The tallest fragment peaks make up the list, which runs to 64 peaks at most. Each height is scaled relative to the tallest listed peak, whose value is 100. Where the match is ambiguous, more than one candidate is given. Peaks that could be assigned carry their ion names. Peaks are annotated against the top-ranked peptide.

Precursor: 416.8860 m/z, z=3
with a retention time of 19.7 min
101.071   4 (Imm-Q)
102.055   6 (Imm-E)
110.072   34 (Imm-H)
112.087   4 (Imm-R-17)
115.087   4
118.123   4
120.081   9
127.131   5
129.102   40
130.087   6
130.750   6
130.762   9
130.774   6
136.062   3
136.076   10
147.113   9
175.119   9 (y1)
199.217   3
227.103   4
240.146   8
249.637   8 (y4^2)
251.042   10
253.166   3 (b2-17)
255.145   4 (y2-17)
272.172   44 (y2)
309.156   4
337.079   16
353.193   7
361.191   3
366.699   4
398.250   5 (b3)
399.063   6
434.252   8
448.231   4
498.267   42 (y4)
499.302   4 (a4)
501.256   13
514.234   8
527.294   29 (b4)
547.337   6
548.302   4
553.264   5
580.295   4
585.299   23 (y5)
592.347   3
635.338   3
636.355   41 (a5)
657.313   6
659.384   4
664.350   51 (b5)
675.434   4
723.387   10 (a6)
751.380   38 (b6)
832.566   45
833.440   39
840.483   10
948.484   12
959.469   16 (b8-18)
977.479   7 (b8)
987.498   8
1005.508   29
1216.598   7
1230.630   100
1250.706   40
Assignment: RLQEHSPEPR 99%
Modified residues: none
Monoisotopic mass: 1247.6371 Da
Mass error: -0.7 ppm
Intensity explained: 42%
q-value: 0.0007
From protein: Putative uncharacterized protein LINC02693 (LINC02693, A8MQB3)
Protein's organism: Homo sapiens
Residues whose order the peaks leave open: R1-Q3, P7-E8

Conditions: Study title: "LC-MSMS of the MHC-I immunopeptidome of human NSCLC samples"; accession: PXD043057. Sample species: Homo sapiens. The peptides were analyzed without enzymatic digestion. Instrument for these spectra: orbitrap.